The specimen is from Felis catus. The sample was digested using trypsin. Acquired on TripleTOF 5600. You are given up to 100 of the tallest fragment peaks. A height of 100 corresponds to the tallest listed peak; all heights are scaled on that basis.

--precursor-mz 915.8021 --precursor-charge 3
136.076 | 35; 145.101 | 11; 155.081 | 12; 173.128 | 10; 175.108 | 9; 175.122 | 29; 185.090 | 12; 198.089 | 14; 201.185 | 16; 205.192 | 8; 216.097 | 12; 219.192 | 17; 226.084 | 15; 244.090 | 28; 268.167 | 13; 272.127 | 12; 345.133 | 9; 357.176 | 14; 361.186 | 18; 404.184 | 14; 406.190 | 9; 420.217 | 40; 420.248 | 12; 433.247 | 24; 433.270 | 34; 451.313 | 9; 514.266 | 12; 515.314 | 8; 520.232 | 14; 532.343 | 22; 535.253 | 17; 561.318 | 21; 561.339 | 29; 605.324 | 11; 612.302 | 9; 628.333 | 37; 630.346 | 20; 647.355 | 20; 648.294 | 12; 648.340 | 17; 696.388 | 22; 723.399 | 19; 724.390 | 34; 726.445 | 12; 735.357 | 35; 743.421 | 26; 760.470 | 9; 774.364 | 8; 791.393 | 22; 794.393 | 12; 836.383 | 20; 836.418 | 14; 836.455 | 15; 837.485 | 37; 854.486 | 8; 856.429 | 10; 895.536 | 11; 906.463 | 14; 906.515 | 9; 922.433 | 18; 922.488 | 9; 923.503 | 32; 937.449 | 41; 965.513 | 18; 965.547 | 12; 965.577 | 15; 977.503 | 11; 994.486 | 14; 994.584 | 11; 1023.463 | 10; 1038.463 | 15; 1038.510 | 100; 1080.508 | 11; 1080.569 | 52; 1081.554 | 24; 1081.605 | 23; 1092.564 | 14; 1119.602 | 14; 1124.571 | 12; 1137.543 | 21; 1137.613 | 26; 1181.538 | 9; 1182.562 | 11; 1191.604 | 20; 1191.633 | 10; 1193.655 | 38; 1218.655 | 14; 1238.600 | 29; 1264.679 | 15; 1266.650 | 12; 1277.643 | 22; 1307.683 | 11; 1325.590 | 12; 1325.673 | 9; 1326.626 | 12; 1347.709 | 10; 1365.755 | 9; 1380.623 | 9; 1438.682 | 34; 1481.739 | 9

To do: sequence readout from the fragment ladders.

The precursor sits at m/z 915.8021 with charge 3+, so the neutral mass is 2744.384 Da.

y ions read from the C-terminal end; the starting point is water plus a proton (19.018):
y1 175.122: +156.104 = R
y(n) 420.217: +245.095 = a gap that fits M + N (order open)
y(n) 535.253: +115.036 = D
y(n) 648.340: +113.087 = L/I
y(n) 735.357: +87.017 = S
y(n) 836.418: +101.061 = T
y(n) 937.449: +101.031 = T
y(n) 1038.510: +101.061 = T
Mass difference, last y ion to MH+: 1706.88 = a stretch that the mass alone does not identify

Stepping through the b ions from the N-terminus, beginning from a proton (1.007):
b1 433.270: +432.263 = Q with the terminal +304.21
b2 561.339: +128.069 = Q
b3 724.390: +163.051 = Y
b4 837.485: +113.095 = L/I
b5 965.547: +128.062 = Q
b6 1080.569: +115.022 = D
b7 1193.655: +113.086 = L/I
b8 1264.679: +71.024 = A

Between the cleavages of b 1264.679 and y 1038.510, by the precursor mass: 443.21 = a stretch that the mass alone does not identify

So far the sequence reads [iTRAQ8plex]-QQYLQDLA[443.21 Da]TTTSLD[245.095 Da]R, with masses in place of the unread parts. I and L are not distinguished.

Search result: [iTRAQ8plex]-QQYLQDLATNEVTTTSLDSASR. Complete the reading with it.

TNEV weighs 443.202, for the gap of 443.21.
SAS weighs 245.101, for the gap of 245.095.
Peptide mass: 2744.377 Da (calculated).

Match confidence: 99%
Fragment matches:
175.12	y1 +R
420.22	y4 +SAS
535.25	y5 +D
648.34	y6 +L
735.36	y7 +S
836.42	y8 +T
937.45	y9 +T
1038.51	y10 +T
1266.65	y12 +EV
1481.74	y14 +TN
433.27	b1 +[iTRAQ8plex]-Q
561.34	b2 +Q
724.39	b3 +Y
837.49	b4 +L
965.55	b5 +Q
1080.57	b6 +D
1193.66	b7 +L
1264.68	b8 +A
1365.76	b9 +T
1347.71	b9-H2O
696.39	a3
136.08	imm(Y)